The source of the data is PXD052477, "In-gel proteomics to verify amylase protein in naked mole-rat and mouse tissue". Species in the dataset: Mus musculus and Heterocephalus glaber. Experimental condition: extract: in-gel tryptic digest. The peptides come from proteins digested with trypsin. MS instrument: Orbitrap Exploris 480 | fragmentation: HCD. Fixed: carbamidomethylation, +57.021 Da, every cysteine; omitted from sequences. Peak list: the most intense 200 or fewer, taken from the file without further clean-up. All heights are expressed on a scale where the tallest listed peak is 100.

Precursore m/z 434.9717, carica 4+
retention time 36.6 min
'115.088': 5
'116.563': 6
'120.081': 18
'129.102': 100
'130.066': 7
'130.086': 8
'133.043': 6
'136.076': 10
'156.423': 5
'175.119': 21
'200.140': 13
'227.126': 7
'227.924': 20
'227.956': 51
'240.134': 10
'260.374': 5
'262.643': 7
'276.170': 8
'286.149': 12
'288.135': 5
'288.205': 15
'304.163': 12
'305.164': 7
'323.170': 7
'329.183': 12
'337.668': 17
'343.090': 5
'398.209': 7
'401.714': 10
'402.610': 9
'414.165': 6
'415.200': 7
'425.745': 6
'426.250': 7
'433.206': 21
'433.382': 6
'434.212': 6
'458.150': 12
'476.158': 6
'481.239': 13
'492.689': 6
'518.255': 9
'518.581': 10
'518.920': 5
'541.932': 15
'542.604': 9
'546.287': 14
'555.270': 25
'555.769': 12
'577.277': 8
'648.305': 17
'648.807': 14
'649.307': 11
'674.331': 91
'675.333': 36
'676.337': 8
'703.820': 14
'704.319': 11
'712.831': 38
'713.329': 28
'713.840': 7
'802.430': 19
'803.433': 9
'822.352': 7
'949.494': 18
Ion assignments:
175.119	y1
288.205	y2
577.277	y4
674.331	y5
337.668	y5^2+
802.430	y6
401.714	y6^2+
949.494	y7
555.270	y8^2+
648.305	y9^2+
712.831	y10^2+
518.255	y11^3+
541.932	y12^3+
703.820	y10-18^2+
200.140	int AK
276.170	int FK
329.183	int AKE
458.150	int EWC-18
476.158	int EWC
120.081	F immonium
133.043	C(cam) immonium
555.769	y8^2+ M+1
648.807	y9^2+ M+1
649.307	y9^2+ M+2
675.333	y5 M+1
676.337	y5 M+2
704.319	y10-18^2+ M+1
713.329	y10^2+ M+1
803.433	y6 M+1
Leading candidate: LAKEWCFKPCEIR
Conf.: 0.99
Elemental formula: C78H121N21O20S2
Theoretical neutral mass: 1735.8538 Da
Error: +2.2 ppm
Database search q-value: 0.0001
Precursor neutral mass: 1735.858 Da